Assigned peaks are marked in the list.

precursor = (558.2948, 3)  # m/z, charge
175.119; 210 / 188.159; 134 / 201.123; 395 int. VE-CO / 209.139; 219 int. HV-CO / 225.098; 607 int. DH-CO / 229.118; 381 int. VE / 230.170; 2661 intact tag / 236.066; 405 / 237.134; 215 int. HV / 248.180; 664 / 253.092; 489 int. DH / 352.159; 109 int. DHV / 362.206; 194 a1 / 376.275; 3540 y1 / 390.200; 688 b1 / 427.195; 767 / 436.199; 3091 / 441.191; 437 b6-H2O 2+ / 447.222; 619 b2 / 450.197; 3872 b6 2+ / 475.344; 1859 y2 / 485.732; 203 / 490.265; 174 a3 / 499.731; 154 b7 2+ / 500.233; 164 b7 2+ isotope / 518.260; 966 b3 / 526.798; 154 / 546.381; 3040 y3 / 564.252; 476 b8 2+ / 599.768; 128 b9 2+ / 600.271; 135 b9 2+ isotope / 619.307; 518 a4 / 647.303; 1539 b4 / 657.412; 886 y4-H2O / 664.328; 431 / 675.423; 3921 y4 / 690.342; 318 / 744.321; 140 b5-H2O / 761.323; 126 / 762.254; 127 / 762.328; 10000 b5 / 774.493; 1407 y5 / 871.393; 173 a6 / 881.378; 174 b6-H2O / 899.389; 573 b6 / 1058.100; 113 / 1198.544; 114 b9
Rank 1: [TMT6plex]-C[Carbamidomethyl]GAEDHVEAVK[TMT6plex]
Est. probability: 99%
Modified residues: a TMT 6/10/11-plex tag on the N-terminus, carbamidomethylation on C1 and a TMT 6/10/11-plex tag on K11
Molecular formula: C65[13C]8H119N17[15N]2O23S
Calculated monoisotopic mass: 1671.8656 Da
Explained intensity: 86%
Backbone bonds with an ion: 10 of 10
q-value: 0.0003
Neutral mass: 1671.863 Da

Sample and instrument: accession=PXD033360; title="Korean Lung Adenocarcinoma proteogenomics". Taxon: Homo sapiens. Sample conditions: material: lung tissue; clinical group: never-smoker lung adenocarcinoma without EGFR or ALK alteration; extract: tryptic peptides, high-pH reversed-phase fraction, global proteome; fraction: 15. The enzyme used for digestion was trypsin. MS/MS on Q Exactive, fragmentation by HCD.